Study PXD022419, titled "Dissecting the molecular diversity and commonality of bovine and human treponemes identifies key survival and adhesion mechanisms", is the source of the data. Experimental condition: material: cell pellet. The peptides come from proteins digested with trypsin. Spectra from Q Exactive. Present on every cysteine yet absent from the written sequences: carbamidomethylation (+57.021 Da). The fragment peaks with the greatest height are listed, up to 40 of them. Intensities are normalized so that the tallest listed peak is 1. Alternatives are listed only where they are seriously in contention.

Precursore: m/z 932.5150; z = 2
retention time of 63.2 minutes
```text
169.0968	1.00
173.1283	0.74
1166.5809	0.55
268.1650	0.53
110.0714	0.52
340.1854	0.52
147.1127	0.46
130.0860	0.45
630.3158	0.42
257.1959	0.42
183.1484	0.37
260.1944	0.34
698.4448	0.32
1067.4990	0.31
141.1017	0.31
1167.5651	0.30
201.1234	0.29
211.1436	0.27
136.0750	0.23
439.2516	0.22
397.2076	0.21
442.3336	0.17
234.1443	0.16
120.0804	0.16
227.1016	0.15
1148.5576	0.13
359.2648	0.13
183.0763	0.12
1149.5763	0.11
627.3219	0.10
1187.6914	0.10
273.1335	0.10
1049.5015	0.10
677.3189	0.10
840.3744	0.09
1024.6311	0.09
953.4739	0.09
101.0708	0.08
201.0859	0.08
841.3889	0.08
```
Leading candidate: EAEPIHYINVPIEVLK
Match confidence: 99%
Molecular formula: C87H138N20O25
Error: +0.7 ppm
Explained intensity: 46%
Cleavages seen: 9 of 15
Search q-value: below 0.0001
Source protein: Aminopeptidase (HMPREF9195_01601, A0AA87NSB9)
Residues: 285-300
What each peak is: imm(H) 110.0714, y1-NH3 130.0860, imm(Y) 136.0750, y1 147.1127, b2-H2O 183.0763, b2 201.0859, y2 260.1944, int(EPI) 340.1854, y3 359.2648, int(VPIE) 439.2516, b6 677.3189, y6 698.4448, b7 840.3744, b8 953.4739, y9 1024.6311, b9-H2O 1049.5015, b9 1067.4990, b10-H2O 1148.5576, b10-NH3 1149.5763, b10 1166.5809, y10 1187.6914